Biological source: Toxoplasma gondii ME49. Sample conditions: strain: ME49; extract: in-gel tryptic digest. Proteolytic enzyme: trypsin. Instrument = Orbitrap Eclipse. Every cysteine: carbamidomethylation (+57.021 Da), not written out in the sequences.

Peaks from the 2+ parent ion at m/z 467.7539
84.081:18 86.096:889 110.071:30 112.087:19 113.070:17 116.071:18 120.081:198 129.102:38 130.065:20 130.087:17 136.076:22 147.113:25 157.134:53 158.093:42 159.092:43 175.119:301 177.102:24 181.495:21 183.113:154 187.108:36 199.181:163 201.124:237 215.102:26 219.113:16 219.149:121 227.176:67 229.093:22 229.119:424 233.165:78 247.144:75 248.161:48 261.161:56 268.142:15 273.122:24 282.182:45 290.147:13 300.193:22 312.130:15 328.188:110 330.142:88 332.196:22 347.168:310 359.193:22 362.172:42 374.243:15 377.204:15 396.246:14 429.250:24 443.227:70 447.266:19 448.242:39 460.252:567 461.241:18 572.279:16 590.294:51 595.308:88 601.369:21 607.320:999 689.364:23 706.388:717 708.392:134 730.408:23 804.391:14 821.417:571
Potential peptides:
1. LDVFLGDR (confidence 0.99)
PTMs: none
Elemental formula: C42H67N11O13
Precursor mass error: +1.4 ppm
Cleavages seen: 7 of 7
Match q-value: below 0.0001
Source protein: C3H1-type domain-containing protein (TGME49_247450, A0A125YQ84)
Position in protein: 624-631
Taxon: Toxoplasma gondii
Peak assignments:
m/z 86.096: imm L/I
m/z 112.087: imm R-NH3
m/z 120.081: imm F
m/z 158.093: y1-NH3
m/z 175.119: y1
m/z 187.108: int DV-CO
m/z 201.124: a2
m/z 215.102: int DV
m/z 219.149: int VF-CO
m/z 229.119: b2
m/z 233.165: int FL-CO
m/z 247.144: int VF
m/z 261.161: int FL
m/z 273.122: y2-NH3
m/z 290.147: y2
m/z 300.193: a3
m/z 328.188: b3
m/z 330.142: y3-NH3
m/z 347.168: y3
m/z 362.172: int DVF
m/z 443.227: y4-NH3
m/z 460.252: y4
m/z 590.294: y5-NH3
m/z 607.320: y5
m/z 689.364: y6-NH3
m/z 706.388: y6
m/z 804.391: y7-NH3
m/z 821.417: y7
Another precursor seems to contribute: ILIFAETK [z=2] - y1 147.113, b2 227.176, y2 248.161, y3 377.204, y4 448.242, y5 595.308, y6 708.392